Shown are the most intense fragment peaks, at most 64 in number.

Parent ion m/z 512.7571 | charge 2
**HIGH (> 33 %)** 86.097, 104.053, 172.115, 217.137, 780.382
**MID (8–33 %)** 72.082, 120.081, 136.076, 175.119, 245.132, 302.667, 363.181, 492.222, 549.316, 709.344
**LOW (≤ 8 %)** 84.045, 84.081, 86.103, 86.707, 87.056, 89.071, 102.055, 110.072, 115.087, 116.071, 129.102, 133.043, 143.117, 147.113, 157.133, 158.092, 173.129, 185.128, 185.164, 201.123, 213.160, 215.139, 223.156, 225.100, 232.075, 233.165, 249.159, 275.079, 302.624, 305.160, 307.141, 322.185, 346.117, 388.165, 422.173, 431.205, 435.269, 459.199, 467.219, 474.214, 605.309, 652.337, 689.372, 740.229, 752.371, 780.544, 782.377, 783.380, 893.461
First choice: MIAC[Carbamidomethyl]NIFR (almost certain, 99%)
Mods: carbamidomethylation on C4
Calculated mass: 1023.4994 Da
Mass error: +0.2 ppm
Matched intensity: 66%
Backbone bonds with an ion: 7 of 7
Protein: Serine/threonine protein phosphatase 2A regulatory subunit (EmuJ_000253800, A0A087W246)
Fragment annotation: a2 (217.137) | y6 (780.382) | immonium L/I (86.097) | immonium M (104.053) | immonium F (120.081) | y1 (175.119) | y5 (709.344) | b2 (245.132) | y4 (549.316) | y7 (893.461) | int. AC[Carbamidomethyl]N (346.117) | int. AC[Carbamidomethyl] (232.075) | y2 (322.185) | y1-17 (158.092) | int. IA-28 (157.133) | y2-17 (305.160) | int. IAC[Carbamidomethyl]N (459.199) | y3 (435.269) | int. C[Carbamidomethyl]N (275.079) | immonium N (87.056) | immonium C(cam) (133.043) | int. IA (185.128) | int. C[Carbamidomethyl]NI (388.165)

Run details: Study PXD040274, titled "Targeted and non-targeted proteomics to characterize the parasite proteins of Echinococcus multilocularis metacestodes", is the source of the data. The analysed material came from Echinococcus multilocularis. Sample conditions: material: metacestode vesicle tissue; method: nanoLC C18, Q Exactive, data-dependent label-free. The proteins had been digested by trypsin. MS/MS fragmentation: HCD.